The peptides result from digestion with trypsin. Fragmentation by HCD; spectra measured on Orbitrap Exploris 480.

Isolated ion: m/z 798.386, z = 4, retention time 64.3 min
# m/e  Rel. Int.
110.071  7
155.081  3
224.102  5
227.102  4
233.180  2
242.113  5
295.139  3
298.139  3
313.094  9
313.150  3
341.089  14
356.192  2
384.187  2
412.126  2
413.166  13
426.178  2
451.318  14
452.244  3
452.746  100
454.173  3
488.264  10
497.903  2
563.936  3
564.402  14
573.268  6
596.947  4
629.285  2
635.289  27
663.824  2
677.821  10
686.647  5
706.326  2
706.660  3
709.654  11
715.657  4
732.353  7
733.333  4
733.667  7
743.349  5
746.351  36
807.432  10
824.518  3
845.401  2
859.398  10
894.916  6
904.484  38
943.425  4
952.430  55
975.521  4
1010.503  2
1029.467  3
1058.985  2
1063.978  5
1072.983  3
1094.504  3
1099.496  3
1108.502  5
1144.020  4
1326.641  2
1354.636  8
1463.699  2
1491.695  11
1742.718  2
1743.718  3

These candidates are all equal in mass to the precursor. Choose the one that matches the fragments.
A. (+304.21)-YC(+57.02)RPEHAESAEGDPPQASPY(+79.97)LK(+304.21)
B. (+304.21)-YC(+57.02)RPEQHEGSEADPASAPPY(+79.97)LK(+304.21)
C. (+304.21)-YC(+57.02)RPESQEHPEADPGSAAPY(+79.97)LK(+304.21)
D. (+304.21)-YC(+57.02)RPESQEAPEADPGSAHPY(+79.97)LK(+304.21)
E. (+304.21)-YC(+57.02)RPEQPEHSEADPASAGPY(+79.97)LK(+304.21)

The answer is C. Count of matched b and y ions: 9 for A, 7 for B, 25 for C, 9 for D and 14 for E.

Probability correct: 0.99
Ion assignments: 110.071 = H immonium, 155.081 = int(PG), 224.102 = int(PGS-H2O), 227.102 = int(PE), 242.113 = int(PGS), 298.139 = int(PEA), 313.094 = int(PY(+79.97)-CO), 313.150 = int(PGSA), 341.089 = int(PY(+79.97)), 384.187 = int(PGSAA), 412.126 = int(APY(+79.97)), 413.166 = int(PEAD), 451.318 = y1, 452.746 = y4++, 454.173 = int(PY(+79.97)L), 488.264 = y5++, 497.903 = b9+++, 564.402 = y2, 573.268 = b11+++, 596.947 = b12+++, 635.289 = b13+++, 677.821 = b8++, 686.647 = b15+++, 715.657 = b16+++, 746.351 = b9++, 807.432 = y3, 859.398 = b11++, 894.916 = b12++, 904.484 = y4, 943.425 = b13-H2O++, 952.430 = b13++, 975.521 = y5, 1010.503 = b5, 1029.467 = b15++, 1063.978 = b16-H2O++, 1072.983 = b16++, 1099.496 = b17-H2O++, 1108.502 = b17++, 1144.020 = b18++, 1326.641 = a8, 1354.636 = b8, 1463.699 = a9, 1491.695 = b9